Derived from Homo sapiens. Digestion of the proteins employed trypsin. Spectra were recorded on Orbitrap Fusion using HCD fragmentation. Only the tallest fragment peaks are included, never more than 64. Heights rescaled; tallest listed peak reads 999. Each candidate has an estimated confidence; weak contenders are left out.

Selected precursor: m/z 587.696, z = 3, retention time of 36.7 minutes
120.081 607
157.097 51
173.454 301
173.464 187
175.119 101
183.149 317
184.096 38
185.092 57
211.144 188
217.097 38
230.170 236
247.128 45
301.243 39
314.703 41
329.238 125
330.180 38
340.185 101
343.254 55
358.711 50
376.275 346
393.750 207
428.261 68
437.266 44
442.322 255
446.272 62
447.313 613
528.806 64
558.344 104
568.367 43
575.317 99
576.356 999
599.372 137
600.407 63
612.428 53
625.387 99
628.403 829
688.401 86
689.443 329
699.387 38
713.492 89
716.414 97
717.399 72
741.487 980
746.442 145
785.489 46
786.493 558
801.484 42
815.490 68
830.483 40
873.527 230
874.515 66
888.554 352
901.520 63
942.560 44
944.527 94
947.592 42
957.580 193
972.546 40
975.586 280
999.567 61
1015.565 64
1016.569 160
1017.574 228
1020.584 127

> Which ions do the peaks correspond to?
576.356 (y3), 741.487 (b4), 628.403 (b3), 447.313 (y2), 120.081 (F immonium), 786.493 (y5), 888.554 (b5), 376.275 (y1), 689.443 (y4), 183.149 (int. PI-CO), 975.586 (b6), 442.322 (b2), 230.170 (cleaved tag), 873.527 (y6), 393.750 (y5^2), 957.580 (b6-H2O), 211.144 (int. PI), 1020.584 (y7), 329.238 (b1), 558.344 (y3-H2O), 340.185 (int. PIE), 713.492 (a4), 428.261 (y6-H2O^2), 600.407 (a3), 185.092 (int. SP), 157.097 (int. SP-CO), 437.266 (y6^2), 947.592 (a6), 301.243 (a1)

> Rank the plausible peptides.
(tmt)-VLWIFSPIEAK(tmt)
Estimated probability: 99%
Other candidates: n/a

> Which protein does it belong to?
Cilia- and flagella-associated protein 65 (CFAP65, Q6ZU64), residues 1370 to 1380.